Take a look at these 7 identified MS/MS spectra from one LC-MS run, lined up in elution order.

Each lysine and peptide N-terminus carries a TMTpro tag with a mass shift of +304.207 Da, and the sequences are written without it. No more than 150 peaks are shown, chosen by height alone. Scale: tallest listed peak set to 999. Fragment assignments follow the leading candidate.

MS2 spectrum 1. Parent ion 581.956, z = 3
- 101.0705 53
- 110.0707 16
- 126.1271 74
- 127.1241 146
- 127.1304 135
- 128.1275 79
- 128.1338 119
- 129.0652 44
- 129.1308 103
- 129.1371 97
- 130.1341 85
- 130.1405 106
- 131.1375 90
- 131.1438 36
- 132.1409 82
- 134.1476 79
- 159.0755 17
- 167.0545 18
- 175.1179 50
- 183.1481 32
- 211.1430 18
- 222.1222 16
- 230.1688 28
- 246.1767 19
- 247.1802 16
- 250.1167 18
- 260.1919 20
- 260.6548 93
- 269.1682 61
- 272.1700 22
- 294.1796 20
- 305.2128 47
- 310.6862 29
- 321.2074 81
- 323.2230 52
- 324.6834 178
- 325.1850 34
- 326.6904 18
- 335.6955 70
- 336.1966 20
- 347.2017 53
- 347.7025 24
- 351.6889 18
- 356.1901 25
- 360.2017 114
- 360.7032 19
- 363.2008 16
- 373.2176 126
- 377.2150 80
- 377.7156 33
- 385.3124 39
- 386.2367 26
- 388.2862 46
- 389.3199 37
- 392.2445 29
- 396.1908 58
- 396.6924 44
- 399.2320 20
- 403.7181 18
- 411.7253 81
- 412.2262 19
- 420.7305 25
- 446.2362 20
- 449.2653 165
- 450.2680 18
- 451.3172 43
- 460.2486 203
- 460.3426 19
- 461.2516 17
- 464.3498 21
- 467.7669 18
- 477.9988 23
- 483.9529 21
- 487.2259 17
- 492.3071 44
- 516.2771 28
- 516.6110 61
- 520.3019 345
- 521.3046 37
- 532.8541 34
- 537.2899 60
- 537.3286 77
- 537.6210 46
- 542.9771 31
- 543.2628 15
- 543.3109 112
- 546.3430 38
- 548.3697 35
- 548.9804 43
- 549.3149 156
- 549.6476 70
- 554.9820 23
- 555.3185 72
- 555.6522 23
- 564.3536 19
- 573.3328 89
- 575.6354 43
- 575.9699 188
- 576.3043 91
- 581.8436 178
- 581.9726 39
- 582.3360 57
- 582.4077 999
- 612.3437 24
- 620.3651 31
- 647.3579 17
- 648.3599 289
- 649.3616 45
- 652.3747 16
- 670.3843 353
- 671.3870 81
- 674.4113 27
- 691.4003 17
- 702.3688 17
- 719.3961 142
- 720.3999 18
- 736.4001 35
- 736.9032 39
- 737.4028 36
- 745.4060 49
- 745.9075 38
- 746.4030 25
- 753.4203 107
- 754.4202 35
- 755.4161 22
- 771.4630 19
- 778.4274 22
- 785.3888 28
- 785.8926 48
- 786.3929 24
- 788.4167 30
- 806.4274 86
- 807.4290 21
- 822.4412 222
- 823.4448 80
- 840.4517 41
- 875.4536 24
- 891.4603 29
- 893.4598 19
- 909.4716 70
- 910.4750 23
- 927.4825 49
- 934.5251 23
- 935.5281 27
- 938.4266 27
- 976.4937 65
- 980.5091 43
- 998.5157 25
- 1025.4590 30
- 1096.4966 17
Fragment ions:
y6	670.3843
b3	520.3019
b4	648.3599
y4	460.2486
b2	449.2653
reporter ion	127.1241
b5	719.3961
reporter ion	127.1304
y3	373.2176
reporter ion	128.1338
y7-98	753.4203
reporter ion	130.1405
reporter ion	129.1308
reporter ion	129.1371
reporter ion	131.1375
y5	573.3328
b6	806.4274
reporter ion	130.1341
reporter ion	132.1409
y6 iso1	671.3870
y7-98^2+	377.2150
reporter ion	128.1275
reporter ion	134.1476
reporter ion	126.1271
y5-18	555.3185
y6^2+	335.6955
b8-98	976.4937
imm Q	101.0705
y1	175.1179
y9-98	927.4825
intact tag	305.2128
b4 iso1	649.3616
a3	492.3071
internal GA	129.0652
y8-98	840.4517
b3 iso1	521.3046
reporter ion	131.1438
y7-98 iso1	754.4202
y7-98^2+ iso1	377.7156
internal PL-28	183.1481
a4	620.3651
y9	1025.4590
b6-18	788.4167
b1	392.2445
y8	938.4266
y10-98	998.5157
y8-98^2+	420.7305
y3-17	356.1901
b7-18	875.4536
b6 iso1	807.4290
y6^2+ iso1	336.1966
b7	893.4598
b2 iso1	450.2680
y6-18^2+	326.6904
internal PL	211.1430
b5 iso1	720.3999
y10	1096.4966
y4 iso1	461.2516
internal AS	159.0755
a5	691.4003
b5-17	702.3688
y6-18	652.3747
Peptide call: SGAQASST[+79.9663]PLSPTR, 0.99

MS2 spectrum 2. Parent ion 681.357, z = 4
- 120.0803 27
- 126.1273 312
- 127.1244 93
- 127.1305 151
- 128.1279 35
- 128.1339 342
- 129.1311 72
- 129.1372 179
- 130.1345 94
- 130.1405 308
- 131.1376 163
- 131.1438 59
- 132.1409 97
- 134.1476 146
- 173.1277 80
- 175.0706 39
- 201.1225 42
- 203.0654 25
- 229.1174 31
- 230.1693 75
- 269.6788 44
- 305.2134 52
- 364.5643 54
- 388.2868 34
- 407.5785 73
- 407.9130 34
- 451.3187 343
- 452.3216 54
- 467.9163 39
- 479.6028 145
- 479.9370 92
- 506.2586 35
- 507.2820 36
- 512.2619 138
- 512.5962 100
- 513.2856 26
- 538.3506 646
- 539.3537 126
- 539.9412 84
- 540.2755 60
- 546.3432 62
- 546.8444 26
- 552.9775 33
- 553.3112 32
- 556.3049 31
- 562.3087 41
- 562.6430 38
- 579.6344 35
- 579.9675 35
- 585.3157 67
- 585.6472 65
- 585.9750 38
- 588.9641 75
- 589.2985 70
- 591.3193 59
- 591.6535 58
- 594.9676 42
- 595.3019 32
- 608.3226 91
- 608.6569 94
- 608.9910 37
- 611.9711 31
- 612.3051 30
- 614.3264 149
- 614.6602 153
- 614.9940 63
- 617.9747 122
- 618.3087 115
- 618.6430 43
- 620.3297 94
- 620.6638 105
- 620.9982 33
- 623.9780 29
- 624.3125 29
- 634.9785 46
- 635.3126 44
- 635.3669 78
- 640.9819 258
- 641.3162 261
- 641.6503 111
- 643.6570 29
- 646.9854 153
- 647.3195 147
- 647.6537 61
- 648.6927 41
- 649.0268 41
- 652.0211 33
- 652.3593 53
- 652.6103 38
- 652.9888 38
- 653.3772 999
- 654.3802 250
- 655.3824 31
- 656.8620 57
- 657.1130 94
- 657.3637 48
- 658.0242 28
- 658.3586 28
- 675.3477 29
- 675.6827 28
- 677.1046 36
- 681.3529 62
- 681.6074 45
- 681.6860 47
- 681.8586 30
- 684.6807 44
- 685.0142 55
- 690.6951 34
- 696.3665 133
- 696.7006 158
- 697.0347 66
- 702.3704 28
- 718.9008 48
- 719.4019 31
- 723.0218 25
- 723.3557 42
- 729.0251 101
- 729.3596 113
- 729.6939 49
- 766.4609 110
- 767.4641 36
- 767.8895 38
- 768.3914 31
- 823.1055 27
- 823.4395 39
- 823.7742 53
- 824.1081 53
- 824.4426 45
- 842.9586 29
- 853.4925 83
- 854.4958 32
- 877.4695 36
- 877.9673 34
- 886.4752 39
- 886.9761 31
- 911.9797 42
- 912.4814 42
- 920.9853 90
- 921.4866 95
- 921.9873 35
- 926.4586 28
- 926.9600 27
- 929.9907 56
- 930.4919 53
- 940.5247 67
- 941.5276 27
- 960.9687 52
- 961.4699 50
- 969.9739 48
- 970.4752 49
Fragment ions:
y3	653.3772
y2	538.3506
y1	451.3187
reporter ion	128.1339
reporter ion	126.1273
reporter ion	130.1405
y3 iso1	654.3802
reporter ion	129.1372
reporter ion	131.1376
reporter ion	127.1305
reporter ion	134.1476
b7^3+	512.2619
y2 iso1	539.3537
b13^3+ iso1	729.3596
y4	766.4609
b13^3+	729.0251
b7^3+ iso1	512.5962
reporter ion	132.1409
prec-98^4+ iso1	657.1130
reporter ion	130.1345
reporter ion	127.1244
y5	853.4925
internal SI-28	173.1277
y3-18	635.3669
reporter ion	129.1311
y6	940.5247
prec^4+	681.3529
b4-98^2+	546.3432
reporter ion	131.1438
prec-98^4+	656.8620
b11-98^2+	929.9907
y1 iso1	452.3216
b11-98^2+ iso1	930.4919
intact tag	305.2134
b11-18^2+ iso1	970.4752
b13^3+ iso2	729.6939
prec-98^4+ iso2	657.3637
b11-18^2+	969.9739
b7-98^2+	718.9008
prec^4+ iso1	681.6074
y2^2+	269.6788
b9^3+	594.9676
internal SI	201.1225
internal SS	175.0706
b10-98^2+	886.4752
b11^3+	652.9888
b7^2+	767.8895
prec-17^4+	677.1046
y4 iso1	767.4641
reporter ion	128.1279
y5 iso1	854.4958
b9^3+ iso1	595.3019
b7^2+ iso1	768.3914
b10-98^2+ iso1	886.9761
y3 iso2	655.3824
b7-98^2+ iso1	719.4019
internal ID	229.1174
prec^4+ iso2	681.8586
b10^3+ iso1	624.3125
b10^3+	623.9780
b9-98^2+	842.9586
b10-18^2+	926.4586
y6 iso1	941.5276
b10-18^2+ iso1	926.9600
imm F	120.0803
b4-98^2+ iso1	546.8444
internal DS	203.0654
Peptide call: ERKS[+79.9663]ETDTFSSIDSK, 0.95

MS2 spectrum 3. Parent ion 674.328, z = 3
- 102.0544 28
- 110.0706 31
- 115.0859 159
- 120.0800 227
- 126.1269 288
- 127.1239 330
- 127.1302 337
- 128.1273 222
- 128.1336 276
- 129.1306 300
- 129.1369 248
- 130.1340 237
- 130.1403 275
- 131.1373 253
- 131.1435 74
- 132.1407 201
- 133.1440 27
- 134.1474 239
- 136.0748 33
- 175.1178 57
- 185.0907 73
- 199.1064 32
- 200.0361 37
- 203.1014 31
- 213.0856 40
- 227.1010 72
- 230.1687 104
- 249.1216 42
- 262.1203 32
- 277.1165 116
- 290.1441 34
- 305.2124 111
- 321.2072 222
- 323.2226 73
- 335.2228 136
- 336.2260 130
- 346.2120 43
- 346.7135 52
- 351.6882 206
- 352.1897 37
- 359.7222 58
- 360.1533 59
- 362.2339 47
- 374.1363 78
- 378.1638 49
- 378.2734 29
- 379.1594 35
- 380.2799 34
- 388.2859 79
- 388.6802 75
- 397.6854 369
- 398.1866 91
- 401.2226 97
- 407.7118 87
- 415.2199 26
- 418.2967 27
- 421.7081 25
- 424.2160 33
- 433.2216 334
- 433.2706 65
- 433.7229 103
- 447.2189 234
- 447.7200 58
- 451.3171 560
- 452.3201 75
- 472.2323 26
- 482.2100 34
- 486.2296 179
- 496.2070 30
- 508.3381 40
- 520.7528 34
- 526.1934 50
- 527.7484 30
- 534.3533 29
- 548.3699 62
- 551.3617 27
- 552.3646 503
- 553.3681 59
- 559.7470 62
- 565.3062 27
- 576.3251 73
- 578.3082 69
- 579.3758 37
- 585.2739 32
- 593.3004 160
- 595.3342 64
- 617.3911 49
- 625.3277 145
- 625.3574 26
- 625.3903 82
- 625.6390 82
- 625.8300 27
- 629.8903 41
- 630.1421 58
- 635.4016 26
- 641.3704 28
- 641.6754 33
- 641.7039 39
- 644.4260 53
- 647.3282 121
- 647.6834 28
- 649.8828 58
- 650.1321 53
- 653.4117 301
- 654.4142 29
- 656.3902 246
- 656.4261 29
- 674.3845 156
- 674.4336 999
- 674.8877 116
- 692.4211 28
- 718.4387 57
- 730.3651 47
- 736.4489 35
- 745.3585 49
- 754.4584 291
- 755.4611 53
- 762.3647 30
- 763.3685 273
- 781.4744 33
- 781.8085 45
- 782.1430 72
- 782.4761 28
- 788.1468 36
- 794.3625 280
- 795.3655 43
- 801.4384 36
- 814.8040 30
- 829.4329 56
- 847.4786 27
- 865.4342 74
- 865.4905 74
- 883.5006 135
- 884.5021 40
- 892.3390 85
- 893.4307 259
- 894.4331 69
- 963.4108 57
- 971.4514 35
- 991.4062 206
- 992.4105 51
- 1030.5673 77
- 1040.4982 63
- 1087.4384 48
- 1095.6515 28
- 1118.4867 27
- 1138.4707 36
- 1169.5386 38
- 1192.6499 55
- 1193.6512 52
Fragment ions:
y1	451.3171
y2	552.3646
reporter ion	127.1302
reporter ion	127.1239
y3	653.4117
reporter ion	129.1306
y4	754.4584
reporter ion	126.1269
b5-98	794.3625
reporter ion	128.1336
reporter ion	130.1403
b6-98	893.4307
reporter ion	131.1373
reporter ion	129.1369
reporter ion	134.1474
reporter ion	130.1340
imm F	120.0800
reporter ion	128.1273
b6	991.4062
reporter ion	132.1407
y5	883.5006
b4-98	647.3282
intact tag	305.2124
b5	892.3390
y6	1030.5673
y1 iso1	452.3201
reporter ion	131.1435
y5-18	865.4905
b6-98 iso1	894.4331
b3	578.3082
b7-98	1040.4982
y2 iso1	553.3681
internal FET-18	360.1533
a6	963.4108
y4 iso1	755.4611
b6 iso1	992.4105
internal FET	378.1638
b1	362.2339
b5-98 iso1	795.3655
y5 iso1	884.5021
b8-98	1169.5386
b7	1138.4707
y4-18	736.4489
y2-18	534.3533
y3 iso1	654.4142
imm E	102.0544
reporter ion	133.1440
y3-18	635.4016
Peptide call: GSES[+79.9663]M[+15.9949]VFETTTK, 0.98

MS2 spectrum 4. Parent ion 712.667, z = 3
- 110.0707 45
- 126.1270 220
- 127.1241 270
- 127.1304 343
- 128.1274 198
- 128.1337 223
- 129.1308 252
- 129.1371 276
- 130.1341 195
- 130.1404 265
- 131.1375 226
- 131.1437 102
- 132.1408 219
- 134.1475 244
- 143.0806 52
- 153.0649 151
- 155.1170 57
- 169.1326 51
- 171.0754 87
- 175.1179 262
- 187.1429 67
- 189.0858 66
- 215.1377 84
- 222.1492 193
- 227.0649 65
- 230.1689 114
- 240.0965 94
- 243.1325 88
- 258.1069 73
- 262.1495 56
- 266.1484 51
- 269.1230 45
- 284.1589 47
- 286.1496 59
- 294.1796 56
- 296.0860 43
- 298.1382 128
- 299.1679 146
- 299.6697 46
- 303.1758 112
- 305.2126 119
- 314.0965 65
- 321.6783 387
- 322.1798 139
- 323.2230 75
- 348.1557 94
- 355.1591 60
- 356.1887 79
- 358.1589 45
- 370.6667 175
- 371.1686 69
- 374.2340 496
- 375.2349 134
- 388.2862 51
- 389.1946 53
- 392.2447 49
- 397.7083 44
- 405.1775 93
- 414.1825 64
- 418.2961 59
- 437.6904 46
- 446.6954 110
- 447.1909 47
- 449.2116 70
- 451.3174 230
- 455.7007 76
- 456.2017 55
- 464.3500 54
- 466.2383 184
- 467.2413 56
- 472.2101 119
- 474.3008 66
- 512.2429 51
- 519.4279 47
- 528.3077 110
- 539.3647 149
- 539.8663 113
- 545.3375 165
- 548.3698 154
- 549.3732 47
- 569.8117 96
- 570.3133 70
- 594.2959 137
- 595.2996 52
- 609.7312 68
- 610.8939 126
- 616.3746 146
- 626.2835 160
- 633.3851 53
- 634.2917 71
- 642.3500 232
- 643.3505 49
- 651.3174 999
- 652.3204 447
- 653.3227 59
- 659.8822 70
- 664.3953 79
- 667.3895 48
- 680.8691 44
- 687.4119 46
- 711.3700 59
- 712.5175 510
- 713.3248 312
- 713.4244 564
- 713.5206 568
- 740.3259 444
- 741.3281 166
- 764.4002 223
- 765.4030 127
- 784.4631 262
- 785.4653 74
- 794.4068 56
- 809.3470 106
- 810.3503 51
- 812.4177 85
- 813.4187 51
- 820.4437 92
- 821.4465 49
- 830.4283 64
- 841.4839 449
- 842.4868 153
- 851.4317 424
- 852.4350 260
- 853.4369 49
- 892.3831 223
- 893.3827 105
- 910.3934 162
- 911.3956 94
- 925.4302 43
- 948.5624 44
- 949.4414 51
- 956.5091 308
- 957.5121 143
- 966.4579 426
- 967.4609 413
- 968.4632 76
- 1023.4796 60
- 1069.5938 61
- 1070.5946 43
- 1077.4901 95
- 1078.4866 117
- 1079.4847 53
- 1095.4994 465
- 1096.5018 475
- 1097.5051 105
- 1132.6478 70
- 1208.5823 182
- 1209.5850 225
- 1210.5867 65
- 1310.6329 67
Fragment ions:
y5	651.3174
y9 iso1	1096.5018
y9	1095.4994
y5 iso1	652.3204
b4	740.3259
y8	966.4579
y7	851.4317
y8 iso1	967.4609
reporter ion	127.1304
reporter ion	129.1371
reporter ion	127.1241
reporter ion	130.1404
y1	175.1179
y7 iso1	852.4350
reporter ion	129.1308
reporter ion	134.1475
b4-98	642.3500
reporter ion	131.1375
y10 iso1	1209.5850
y6	764.4002
reporter ion	128.1337
reporter ion	126.1270
reporter ion	132.1408
reporter ion	128.1274
reporter ion	130.1341
y3	466.2383
y10	1208.5823
b4 iso1	741.3281
b6-18	910.3934
b3	626.2835
internal LGQ	299.1679
y4	594.2959
y6 iso1	765.4030
intact tag	305.2126
b1	472.2101
y9-18 iso1	1078.4866
y2	303.1758
b3-98	528.3077
b5-18	809.3470
y9 iso2	1097.5051
reporter ion	131.1437
y9-18	1077.4901
b6-18 iso1	911.3956
y8 iso2	968.4632
y5-17	634.2917
y3-17	449.2116
y10 iso2	1210.5867
b6-98	830.4283
b7-18	1023.4796
y2-17	286.1496
y5 iso2	653.3227
y3 iso1	467.2413
y9-18 iso2	1079.4847
y4 iso1	595.2996
b5-18 iso1	810.3503
y7 iso2	853.4369
b4-98 iso1	643.3505
internal PGN	269.1230
internal LED	358.1589
Peptide call: S[+79.9663]PGNSTLEDSLGQYQR, 0.99

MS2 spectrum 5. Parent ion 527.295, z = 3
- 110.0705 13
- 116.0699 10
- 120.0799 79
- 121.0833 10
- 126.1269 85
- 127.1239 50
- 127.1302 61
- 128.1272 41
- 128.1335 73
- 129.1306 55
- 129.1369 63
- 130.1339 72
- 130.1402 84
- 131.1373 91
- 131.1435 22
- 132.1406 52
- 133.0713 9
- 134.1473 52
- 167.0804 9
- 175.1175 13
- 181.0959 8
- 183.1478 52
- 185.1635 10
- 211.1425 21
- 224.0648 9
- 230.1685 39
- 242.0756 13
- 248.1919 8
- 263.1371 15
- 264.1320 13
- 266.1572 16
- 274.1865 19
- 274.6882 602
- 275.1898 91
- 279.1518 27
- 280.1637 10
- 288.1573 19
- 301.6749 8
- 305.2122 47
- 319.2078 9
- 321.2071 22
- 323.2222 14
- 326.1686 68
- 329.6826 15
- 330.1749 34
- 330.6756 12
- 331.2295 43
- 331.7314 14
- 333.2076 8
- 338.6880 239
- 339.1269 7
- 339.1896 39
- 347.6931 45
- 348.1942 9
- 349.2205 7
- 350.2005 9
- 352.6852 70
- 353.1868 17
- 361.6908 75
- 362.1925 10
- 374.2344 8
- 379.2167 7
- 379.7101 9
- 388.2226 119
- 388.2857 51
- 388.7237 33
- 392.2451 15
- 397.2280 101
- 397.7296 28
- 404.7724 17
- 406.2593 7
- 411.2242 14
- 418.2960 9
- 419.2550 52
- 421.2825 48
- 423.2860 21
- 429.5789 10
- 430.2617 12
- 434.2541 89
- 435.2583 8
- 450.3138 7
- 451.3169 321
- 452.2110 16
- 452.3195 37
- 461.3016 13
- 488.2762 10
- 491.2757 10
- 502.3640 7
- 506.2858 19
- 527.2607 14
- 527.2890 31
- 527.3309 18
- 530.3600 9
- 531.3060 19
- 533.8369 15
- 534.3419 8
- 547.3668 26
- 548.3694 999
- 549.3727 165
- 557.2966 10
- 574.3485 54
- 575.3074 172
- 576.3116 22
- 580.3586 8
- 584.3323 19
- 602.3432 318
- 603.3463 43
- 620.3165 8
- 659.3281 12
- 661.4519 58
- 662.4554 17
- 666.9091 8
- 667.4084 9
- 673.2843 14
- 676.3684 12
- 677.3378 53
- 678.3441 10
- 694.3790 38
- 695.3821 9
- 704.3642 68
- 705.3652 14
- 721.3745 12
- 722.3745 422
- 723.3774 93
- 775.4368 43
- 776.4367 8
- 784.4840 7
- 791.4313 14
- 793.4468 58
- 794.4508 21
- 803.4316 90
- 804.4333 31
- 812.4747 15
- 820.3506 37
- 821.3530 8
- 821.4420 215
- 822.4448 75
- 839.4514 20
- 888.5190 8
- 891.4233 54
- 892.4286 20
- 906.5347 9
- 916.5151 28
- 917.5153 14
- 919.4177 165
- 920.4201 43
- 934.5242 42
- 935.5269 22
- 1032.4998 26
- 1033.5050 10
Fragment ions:
y2	548.3694
y2^2+	274.6882
b4-98	722.3745
y1	451.3169
b5-98	821.4420
b3-98	575.3074
y2 iso1	549.3727
b5	919.4177
b4-98 iso1	723.3774
reporter ion	131.1373
y2^2+ iso1	275.1898
reporter ion	126.1269
reporter ion	130.1402
imm F	120.0799
b5-98 iso1	822.4448
reporter ion	128.1335
reporter ion	130.1339
reporter ion	129.1369
reporter ion	127.1302
y3	661.4519
reporter ion	129.1306
a5	891.4233
b1	419.2550
internal LP-28	183.1478
reporter ion	134.1473
reporter ion	132.1406
reporter ion	127.1239
intact tag	305.2122
b5 iso1	920.4201
y3^2+	331.2295
b6-98	934.5242
reporter ion	128.1272
y1 iso1	452.3195
b4	820.3506
prec^3+	527.2890
b6	1032.4998
b3-98 iso1	576.3116
b6-98 iso1	935.5269
reporter ion	131.1435
internal LP	211.1425
a5 iso1	892.4286
b2	506.2858
y3 iso1	662.4554
b3	673.2843
y3^2+ iso1	331.7314
b6 iso1	1033.5050
b2-18	488.2762
imm F iso1	121.0833
y2-18	530.3600
b4 iso1	821.3530
Peptide call: NSS[+79.9663]FVLPK, 0.95

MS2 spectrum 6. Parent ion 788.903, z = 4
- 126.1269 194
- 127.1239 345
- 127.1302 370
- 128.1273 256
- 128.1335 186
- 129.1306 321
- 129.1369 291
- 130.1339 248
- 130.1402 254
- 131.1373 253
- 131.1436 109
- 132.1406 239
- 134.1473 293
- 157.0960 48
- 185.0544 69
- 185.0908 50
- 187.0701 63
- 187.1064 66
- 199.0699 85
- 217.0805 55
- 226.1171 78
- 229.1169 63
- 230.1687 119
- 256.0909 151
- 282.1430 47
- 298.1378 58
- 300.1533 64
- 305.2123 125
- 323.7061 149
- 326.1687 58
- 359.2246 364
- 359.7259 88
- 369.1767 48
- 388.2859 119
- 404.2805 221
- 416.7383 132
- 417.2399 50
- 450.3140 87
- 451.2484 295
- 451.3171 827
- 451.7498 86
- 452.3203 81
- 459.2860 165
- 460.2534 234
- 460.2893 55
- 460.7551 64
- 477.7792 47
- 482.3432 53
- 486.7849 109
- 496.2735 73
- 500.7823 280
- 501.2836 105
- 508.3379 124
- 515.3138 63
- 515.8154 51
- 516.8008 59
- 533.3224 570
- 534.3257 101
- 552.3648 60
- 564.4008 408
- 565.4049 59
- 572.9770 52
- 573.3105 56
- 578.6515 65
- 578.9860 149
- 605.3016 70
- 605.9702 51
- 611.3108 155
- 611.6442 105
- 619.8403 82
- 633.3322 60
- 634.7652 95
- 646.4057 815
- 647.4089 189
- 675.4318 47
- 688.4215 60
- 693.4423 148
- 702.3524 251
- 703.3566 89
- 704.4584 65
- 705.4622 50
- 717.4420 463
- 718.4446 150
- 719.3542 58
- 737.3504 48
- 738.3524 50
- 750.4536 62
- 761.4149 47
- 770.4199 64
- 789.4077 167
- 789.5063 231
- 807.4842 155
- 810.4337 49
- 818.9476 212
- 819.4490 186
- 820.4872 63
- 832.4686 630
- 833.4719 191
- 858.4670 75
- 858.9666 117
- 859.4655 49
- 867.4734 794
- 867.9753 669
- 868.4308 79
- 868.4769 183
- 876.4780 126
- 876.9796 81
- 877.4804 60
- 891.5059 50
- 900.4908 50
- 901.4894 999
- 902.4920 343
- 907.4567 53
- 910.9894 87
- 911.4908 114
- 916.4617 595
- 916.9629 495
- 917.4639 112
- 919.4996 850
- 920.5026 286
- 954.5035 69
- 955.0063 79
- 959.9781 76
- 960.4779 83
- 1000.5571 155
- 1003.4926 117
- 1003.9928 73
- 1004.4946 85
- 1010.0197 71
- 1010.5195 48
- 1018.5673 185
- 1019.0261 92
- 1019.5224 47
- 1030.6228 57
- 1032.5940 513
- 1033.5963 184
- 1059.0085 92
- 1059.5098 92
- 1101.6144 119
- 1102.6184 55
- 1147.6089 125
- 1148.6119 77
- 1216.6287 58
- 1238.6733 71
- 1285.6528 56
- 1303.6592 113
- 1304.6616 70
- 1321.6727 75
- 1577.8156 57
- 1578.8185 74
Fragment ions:
b6-18	901.4894
b6	919.4996
y1	451.3171
b3	646.4057
y13-98^2+	867.4734
y13-98^2+ iso1	867.9753
b5	832.4686
y13^2+	916.4617
b2	533.3224
y6	1032.5940
y13^2+ iso1	916.9629
b4	717.4420
y2	564.4008
reporter ion	127.1302
reporter ion	127.1239
b6-18 iso1	902.4920
reporter ion	129.1306
reporter ion	134.1473
reporter ion	129.1369
b6 iso1	920.5026
reporter ion	128.1273
reporter ion	130.1402
reporter ion	131.1373
reporter ion	130.1339
reporter ion	132.1406
b1	404.2805
y12-98^2+	818.9476
reporter ion	126.1269
b5 iso1	833.4719
b3 iso1	647.4089
reporter ion	128.1335
y12-98^2+ iso1	819.4490
b7	1018.5673
y6 iso1	1033.5963
y13-98^2+ iso2	868.4769
y4	807.4842
y13^3+	611.3108
b7-18	1000.5571
b4 iso1	718.4446
y3	693.4423
b8	1147.6089
intact tag	305.2123
y7-98	1101.6144
y15^2+	1003.4926
y14-98^2+ iso1	911.4908
b10-18	1303.6592
y13^2+ iso2	917.4639
reporter ion	131.1436
y13^3+ iso1	611.6442
b2 iso1	534.3257
y16-18^2+ iso1	1059.5098
y16-98^2+	1019.0261
y16-18^2+	1059.0085
y14-98^2+	910.9894
internal ES-18	199.0699
y15^2+ iso2	1004.4946
y14^2+ iso1	960.4779
y8-98^2+	619.8403
y1 iso1	452.3203
y15-98^2+ iso1	955.0063
internal PQ	226.1171
b8 iso1	1148.6119
y14^2+	959.9781
b10	1321.6727
y15^2+ iso1	1003.9928
internal PPSIT	496.2735
y8-98	1238.6733
b10-18 iso1	1304.6616
y15-98^2+	954.5035
internal SV	187.1064
y11-98^2+	770.4199
internal LAD	300.1533
internal AD	187.0701
b2-18	515.3138
internal VE	229.1169
internal PPSITH	633.3322
y2 iso1	565.4049
y6^2+	516.8008
b9-18	1216.6287
y9^2+	719.3542
y7-98 iso1	1102.6184
internal ES	217.0805
y13-18^2+	907.4567
a6	891.5059
internal SP	185.0908
internal SP-28	157.0960
internal SSPP	369.1767
y16-98^2+ iso1	1019.5224
internal SPP	282.1430
y3-18	675.4318
Peptide call: VELADSVESSPPSITHS[+79.9663]PQNELK, 0.99

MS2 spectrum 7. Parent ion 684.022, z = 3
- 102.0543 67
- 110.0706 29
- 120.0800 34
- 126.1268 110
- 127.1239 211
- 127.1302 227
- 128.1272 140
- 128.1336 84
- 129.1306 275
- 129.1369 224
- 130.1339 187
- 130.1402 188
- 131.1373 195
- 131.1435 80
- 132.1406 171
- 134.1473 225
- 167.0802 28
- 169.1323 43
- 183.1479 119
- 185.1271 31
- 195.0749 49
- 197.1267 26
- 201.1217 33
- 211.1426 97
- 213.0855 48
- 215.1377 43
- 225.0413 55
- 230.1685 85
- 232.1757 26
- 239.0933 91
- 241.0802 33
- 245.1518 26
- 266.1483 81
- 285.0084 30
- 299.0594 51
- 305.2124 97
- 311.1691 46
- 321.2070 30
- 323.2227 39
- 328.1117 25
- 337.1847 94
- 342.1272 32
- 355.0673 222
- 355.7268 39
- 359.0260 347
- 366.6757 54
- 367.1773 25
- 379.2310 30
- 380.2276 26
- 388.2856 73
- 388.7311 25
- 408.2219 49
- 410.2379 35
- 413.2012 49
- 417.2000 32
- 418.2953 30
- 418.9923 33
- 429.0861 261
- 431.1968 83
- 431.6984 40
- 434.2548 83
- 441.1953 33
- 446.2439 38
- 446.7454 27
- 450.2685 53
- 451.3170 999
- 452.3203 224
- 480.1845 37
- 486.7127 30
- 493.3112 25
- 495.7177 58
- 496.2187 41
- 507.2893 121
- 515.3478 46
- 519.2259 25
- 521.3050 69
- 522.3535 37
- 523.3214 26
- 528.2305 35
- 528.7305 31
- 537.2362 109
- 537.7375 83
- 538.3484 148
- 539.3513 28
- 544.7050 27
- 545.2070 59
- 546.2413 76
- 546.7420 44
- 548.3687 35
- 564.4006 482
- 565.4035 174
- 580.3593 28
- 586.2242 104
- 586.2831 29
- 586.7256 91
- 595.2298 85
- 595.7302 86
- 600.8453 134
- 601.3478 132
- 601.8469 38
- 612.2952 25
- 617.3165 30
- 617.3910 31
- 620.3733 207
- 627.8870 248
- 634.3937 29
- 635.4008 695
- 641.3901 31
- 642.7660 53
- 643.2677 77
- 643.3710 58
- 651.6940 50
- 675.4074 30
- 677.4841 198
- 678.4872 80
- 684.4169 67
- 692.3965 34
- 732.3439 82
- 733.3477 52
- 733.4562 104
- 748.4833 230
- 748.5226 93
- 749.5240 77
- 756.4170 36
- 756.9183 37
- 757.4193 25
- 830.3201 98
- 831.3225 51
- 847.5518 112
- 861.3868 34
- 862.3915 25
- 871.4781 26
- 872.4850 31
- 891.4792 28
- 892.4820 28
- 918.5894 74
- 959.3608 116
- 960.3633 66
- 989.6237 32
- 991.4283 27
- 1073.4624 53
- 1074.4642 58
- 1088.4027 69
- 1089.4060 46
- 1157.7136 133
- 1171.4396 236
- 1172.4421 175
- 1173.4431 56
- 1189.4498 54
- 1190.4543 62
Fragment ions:
y1	451.3170
y2	564.4006
reporter ion	129.1306
b8-18	1171.4396
reporter ion	127.1302
reporter ion	134.1473
reporter ion	129.1369
y1 iso1	452.3203
reporter ion	127.1239
y3	677.4841
reporter ion	131.1373
reporter ion	130.1402
reporter ion	130.1339
b8-18 iso1	1172.4421
y2 iso1	565.4035
reporter ion	132.1406
reporter ion	128.1272
b6	959.3608
reporter ion	126.1268
b5	830.3201
intact tag	305.2124
y4	748.5226
reporter ion	128.1336
b1	434.2548
b5-98	732.3439
y3 iso1	678.4872
reporter ion	131.1435
y4 iso1	749.5240
b7	1088.4027
imm E	102.0543
b6 iso1	960.3633
b8 iso1	1190.4543
b8-18 iso2	1173.4431
b8	1189.4498
b5-98 iso1	733.3477
b5 iso1	831.3225
b7 iso1	1089.4060
b6-98	861.3868
b4-98	617.3165
b6-98 iso1	862.3915
Peptide call: EGS[+79.9663]GDEETLALLK, 0.95

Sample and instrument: TMT-labelled peptides enriched for phosphopeptides (pS/pT/pY), fractionated, analysed by LC-MS with a 180 min gradient. Conditions of this sample: fraction: 5. The peptides come from proteins digested with trypsin. The spectra were recorded with HCD fragmentation.